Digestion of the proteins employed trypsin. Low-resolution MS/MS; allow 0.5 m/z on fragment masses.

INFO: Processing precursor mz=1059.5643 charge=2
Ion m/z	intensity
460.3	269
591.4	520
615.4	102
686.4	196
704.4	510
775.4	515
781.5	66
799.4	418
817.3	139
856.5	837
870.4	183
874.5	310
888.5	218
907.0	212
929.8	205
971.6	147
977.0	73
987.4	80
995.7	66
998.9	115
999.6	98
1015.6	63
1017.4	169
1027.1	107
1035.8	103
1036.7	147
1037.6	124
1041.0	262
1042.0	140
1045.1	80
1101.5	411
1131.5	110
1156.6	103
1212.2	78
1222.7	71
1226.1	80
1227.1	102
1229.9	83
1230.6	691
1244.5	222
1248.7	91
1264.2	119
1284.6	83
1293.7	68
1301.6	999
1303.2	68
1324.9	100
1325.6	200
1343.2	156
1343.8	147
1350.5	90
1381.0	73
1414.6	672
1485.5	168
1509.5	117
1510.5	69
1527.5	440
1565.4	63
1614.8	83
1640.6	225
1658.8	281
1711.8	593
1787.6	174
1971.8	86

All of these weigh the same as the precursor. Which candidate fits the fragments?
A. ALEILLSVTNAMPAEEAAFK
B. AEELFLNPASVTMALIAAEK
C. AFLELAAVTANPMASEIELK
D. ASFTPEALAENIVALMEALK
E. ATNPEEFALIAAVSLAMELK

(D)

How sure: 99%
Identified fragments:
460.3	y4
591.4	y5
704.4	y6
775.4	y7
874.5	y8
987.4	y9
1101.5	y10
1230.6	y11
1301.6	y12
1485.5	y14
1614.8	y15
1711.8	y16
856.5	y16++
907.0	y17++
817.3	b8
888.5	b9
1017.4	b10
1131.5	b11
1244.5	b12
1343.8	b13
1527.5	b15
1658.8	b16
1787.6	b17
1971.8	b19
1284.6	y12-NH3
971.6	y18-H2O++
799.4	b8-H2O
870.4	b9-H2O
999.6	b10-H2O
1325.6	b13-H2O
1640.6	b16-H2O
686.4	y6-H2O or b7-H2O
1414.6	y13 or b14